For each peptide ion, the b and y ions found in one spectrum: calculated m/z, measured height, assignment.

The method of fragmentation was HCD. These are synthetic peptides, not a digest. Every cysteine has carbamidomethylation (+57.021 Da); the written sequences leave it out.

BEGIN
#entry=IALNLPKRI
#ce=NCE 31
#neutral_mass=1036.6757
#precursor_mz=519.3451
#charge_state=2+
#m/z	Intensität (%)	Zuordnung
132.102	3	y1
185.128	51	b2
288.203	5	y2
298.213	9	b3
313.721	2	y5^2
370.742	25	y6^2
412.255	17	b4
416.298	2	y3
427.285	54	y7^2
453.798	3	b8^2
462.803	75	y8^2
513.351	100	y4
525.340	5	b5
626.435	35	y5
740.478	82	y6
853.562	55	y7
924.599	27	y8
END

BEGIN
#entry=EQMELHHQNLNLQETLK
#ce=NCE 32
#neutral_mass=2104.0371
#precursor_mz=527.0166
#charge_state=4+
#m/z	Intensität (%)	Zuordnung
147.113	60	y1
181.126	1	y3^2
258.108	25	b2
260.197	36	y2
309.676	3	y5^2
345.156	1	b8^3
361.245	40	y3
366.219	8	y6^2
389.149	1	b3
458.879	1	b11^3
490.287	100	y4
517.230	11	b8^2
574.251	53	b9^2
618.346	72	y5
630.793	26	b10^2
669.362	3	y11^2
687.815	53	b11^2
731.430	38	y6
737.892	3	y12^2
744.357	24	b12^2
768.334	3	b6
845.473	22	y7
958.557	1	y8
1033.452	1	b8
END

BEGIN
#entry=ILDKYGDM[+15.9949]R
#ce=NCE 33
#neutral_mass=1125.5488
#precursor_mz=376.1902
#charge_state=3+
#m/z	Intensität (%)	Zuordnung
175.119	19	y1
227.175	5	b2
322.154	66	y2
329.137	2	y5^2
393.184	28	y6^2
437.181	5	y3
450.698	17	y7^2
494.203	76	y4
507.240	9	y8^2
657.266	100	y5
785.361	10	y6
900.388	7	y7
END

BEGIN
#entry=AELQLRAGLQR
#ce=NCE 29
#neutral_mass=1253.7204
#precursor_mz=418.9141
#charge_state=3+
#m/z	Intensität (%)	Zuordnung
175.119	4	y1
201.087	13	b2
350.714	3	y6^2
407.256	12	y7^2
471.286	26	y8^2
473.283	1	y4
527.828	100	y9^2
544.320	4	y5
592.349	34	y10^2
END

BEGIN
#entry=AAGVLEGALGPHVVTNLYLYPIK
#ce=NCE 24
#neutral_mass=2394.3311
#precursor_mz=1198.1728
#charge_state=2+
#m/z	Intensität (%)	Zuordnung
147.113	6	y1
299.171	12	b4
357.250	100	y3
412.255	6	b5
520.313	38	y4
541.298	9	b6
598.320	4	b7
633.397	10	y5
669.357	27	b8
782.441	27	b9
796.460	8	y6
800.446	6	b17^2
807.456	6	y14^2
839.462	18	b10
863.998	11	y15^2
881.978	10	b18^2
899.517	7	y16^2
928.027	26	y17^2
938.520	8	b19^2
992.549	10	y18^2
1049.091	12	y19^2
1068.578	10	b21^2
1073.574	7	b12
1124.635	12	y9
1127.136	9	y21^2
1172.642	13	b13
1223.703	21	y10
1271.711	8	b14
1322.772	8	y11
1556.884	33	y13
1613.905	59	y14
1726.989	12	y15
1762.949	8	b18
1855.048	10	y17
1876.033	18	b19
1984.090	5	y18
END

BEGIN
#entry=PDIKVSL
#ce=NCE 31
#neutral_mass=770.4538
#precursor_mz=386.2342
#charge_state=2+
#m/z	Intensität (%)	Zuordnung
132.102	43	y1
213.087	100	b2
219.134	59	y2
277.171	7	b5^2
318.202	7	y3
320.687	8	b6^2
326.171	38	b3
446.297	41	y4
454.266	21	b4
553.334	16	b5
559.381	23	y5
640.366	6	b6
674.408	26	y6
END

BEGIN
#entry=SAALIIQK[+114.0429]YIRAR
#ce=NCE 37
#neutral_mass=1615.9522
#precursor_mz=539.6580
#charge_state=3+
#m/z	Intensität (%)	Zuordnung
159.076	45	b2
175.119	19	y1
230.114	39	b3
246.156	4	y2
343.198	9	b4
402.257	2	y3
456.282	1	b5
460.775	6	y6^2
515.341	1	y4
524.804	26	y7^2
581.346	85	y8^2
637.888	100	y9^2
678.405	5	y5
686.409	2	b11^2
694.430	58	y10^2
721.928	2	b12^2
729.949	72	y11^2
765.467	6	y12^2
920.542	3	y6
1048.601	2	y7
END

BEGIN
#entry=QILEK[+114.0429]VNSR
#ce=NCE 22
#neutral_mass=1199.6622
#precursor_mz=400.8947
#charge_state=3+
#m/z	Intensität (%)	Zuordnung
175.119	3	y1
188.601	1	y3^2
238.135	5	y4^2
242.150	8	b2
262.151	19	y2
359.204	33	y5^2
363.711	2	b5^2
376.194	100	y3
423.725	14	y6^2
475.262	48	y4
480.267	50	y7^2
484.277	4	b4
536.809	4	y8^2
717.400	8	y5
726.414	1	b5
846.443	4	y6
END

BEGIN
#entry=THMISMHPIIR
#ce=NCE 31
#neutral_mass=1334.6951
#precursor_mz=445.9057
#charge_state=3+
#m/z	Intensität (%)	Zuordnung
175.119	10	y1
239.114	32	b2
249.674	25	y4^2
288.203	9	y2
318.203	11	y5^2
370.154	13	b3
383.723	2	y6^2
401.287	12	y3
419.689	2	b7^2
427.239	9	y7^2
483.238	4	b4
483.781	8	y8^2
498.340	100	y4
549.302	11	y9^2
570.270	6	b5
635.399	15	y5
701.311	9	b6
766.439	4	y6
853.471	14	y7
966.555	3	y8
END

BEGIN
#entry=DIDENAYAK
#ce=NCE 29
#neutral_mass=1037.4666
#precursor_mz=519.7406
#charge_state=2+
#m/z	Intensität (%)	Zuordnung
147.113	4	y1
218.150	7	y2
229.118	18	b2
344.145	3	b3
381.213	10	y3
452.250	5	y4
566.293	9	y5
658.268	1	b6
695.336	15	y6
810.363	100	y7
END

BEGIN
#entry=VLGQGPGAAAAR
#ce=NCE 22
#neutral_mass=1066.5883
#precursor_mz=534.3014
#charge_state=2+
#m/z	Intensität (%)	Zuordnung
175.119	2	y1
213.160	55	b2
246.156	4	y2
270.181	9	b3
307.174	4	y7^2
317.193	6	y3
335.685	6	y8^2
388.230	12	y4
398.240	28	b4
399.714	11	y9^2
428.225	50	y10^2
455.261	15	b5
459.267	3	y5
484.767	37	y11^2
516.289	2	y6
613.342	53	y7
670.363	94	y8
680.373	4	b8
751.410	2	b9
798.422	8	y9
855.443	100	y10
893.484	1	b11
968.527	2	y11
END

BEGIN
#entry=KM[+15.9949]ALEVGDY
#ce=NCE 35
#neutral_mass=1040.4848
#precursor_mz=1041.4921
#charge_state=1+
#m/z	Intensität (%)	Zuordnung
182.081	34	y1
276.138	77	b2
297.108	36	y2
347.175	55	b3
354.130	25	y3
453.198	59	y4
460.259	77	b4
582.241	18	y5
589.301	100	b5
688.370	86	b6
695.325	14	y6
745.391	18	b7
766.362	11	y7
860.418	39	b8
END

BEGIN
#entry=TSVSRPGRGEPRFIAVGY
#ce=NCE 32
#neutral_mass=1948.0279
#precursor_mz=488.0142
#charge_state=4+
#m/z	Intensität (%)	Zuordnung
182.081	74	y1
189.087	9	b2
239.103	46	y2
338.171	1	y3
421.236	2	b8^2
427.565	5	b12^3
449.746	1	b9^2
476.588	3	b13^3
514.283	23	b14^3
526.282	2	y9^2
531.289	1	b5
537.962	83	b15^3
554.634	14	y15^3
570.985	55	b16^3
587.657	70	y16^3
589.992	100	b17^3
616.667	92	y17^3
632.844	1	y11^2
640.845	2	b12^2
709.881	3	y13^2
806.439	8	b15^2
825.462	1	y7
922.515	2	y8
END